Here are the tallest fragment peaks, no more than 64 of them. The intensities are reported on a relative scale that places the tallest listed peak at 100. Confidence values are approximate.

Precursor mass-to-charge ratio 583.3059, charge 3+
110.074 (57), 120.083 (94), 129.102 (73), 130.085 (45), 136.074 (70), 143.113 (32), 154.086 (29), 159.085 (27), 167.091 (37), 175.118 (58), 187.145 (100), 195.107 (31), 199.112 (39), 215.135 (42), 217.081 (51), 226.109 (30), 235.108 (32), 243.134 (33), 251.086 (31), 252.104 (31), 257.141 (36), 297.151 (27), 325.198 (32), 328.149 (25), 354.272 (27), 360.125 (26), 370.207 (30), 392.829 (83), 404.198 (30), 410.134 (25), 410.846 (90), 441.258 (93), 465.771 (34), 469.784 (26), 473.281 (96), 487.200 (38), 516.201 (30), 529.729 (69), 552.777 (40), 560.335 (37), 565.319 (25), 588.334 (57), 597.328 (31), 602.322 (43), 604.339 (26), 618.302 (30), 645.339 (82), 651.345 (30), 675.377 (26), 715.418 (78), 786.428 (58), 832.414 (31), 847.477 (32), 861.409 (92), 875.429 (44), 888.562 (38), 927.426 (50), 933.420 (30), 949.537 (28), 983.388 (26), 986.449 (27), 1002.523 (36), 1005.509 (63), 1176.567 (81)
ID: RAAAAFGTDTALEGLQR, near certain
Modified residues: none; Molecular formula: C74H122N24O25; Precursor error: -3.1 ppm; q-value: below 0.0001; Observed mass: 1746.896 Da
Ions assigned: imm. F at 120.083, y1 at 175.118, b5 at 441.258, y4 at 473.281, b6 at 588.334, y5 at 602.322, b7 at 645.339, y6 at 715.418, b9 at 861.409, y9 at 1002.523

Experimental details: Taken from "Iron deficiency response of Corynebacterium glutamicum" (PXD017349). The analysed material came from Corynebacterium glutamicum ATCC 13032. Sample conditions: strain: ATCC 13032; genotype: wild type; material: cells; medium: glucose minimal medium; time: late exponential phase; treatment: regular iron; dose: 36 µM iron. Enzyme: trypsin. Spectra were acquired on TripleTOF 6600.